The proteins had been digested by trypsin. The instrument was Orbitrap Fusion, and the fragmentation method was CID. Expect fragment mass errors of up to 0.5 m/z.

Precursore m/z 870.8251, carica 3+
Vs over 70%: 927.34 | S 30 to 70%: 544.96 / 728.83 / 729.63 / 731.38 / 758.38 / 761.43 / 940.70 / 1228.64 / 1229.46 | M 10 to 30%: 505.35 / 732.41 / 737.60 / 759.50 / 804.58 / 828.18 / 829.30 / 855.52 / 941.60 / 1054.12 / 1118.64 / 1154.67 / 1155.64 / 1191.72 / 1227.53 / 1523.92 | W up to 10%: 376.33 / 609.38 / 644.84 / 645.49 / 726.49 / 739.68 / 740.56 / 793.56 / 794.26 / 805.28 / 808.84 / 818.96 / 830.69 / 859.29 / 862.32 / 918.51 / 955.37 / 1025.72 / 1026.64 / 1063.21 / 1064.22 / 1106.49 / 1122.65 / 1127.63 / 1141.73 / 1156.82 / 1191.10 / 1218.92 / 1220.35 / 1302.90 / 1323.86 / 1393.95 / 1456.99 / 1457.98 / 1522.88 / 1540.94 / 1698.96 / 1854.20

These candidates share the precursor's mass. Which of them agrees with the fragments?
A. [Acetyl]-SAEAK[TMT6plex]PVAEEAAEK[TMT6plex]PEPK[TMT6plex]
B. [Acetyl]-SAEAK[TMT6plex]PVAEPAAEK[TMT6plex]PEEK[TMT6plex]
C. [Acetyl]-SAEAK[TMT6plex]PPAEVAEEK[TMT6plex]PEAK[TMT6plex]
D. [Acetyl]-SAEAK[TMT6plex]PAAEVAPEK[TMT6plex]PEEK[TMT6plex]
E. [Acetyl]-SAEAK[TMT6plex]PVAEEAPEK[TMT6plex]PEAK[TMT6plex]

Which one? B, [Acetyl]-SAEAK[TMT6plex]PVAEPAAEK[TMT6plex]PEEK[TMT6plex].

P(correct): 0.99
Peak labels: y1 376.33; y2 505.35; y4 731.38; y5++ 544.96; y6++ 609.38; y7++ 644.84; y9 1456.99; y9++ 728.83; y10++ 793.56; y11++ 829.30; y13++ 927.34; y14+++ 737.60; y15+++ 761.43; y16+++ 804.58; y17+++ 828.18; b5 758.38; b6 855.52; b8 1025.72; b9 1154.67; b12 1393.95; b13 1522.88; b14++ 940.70; y4 13C 732.41; b5 13C 759.50; b8 13C 1026.64; b9 13C 1155.64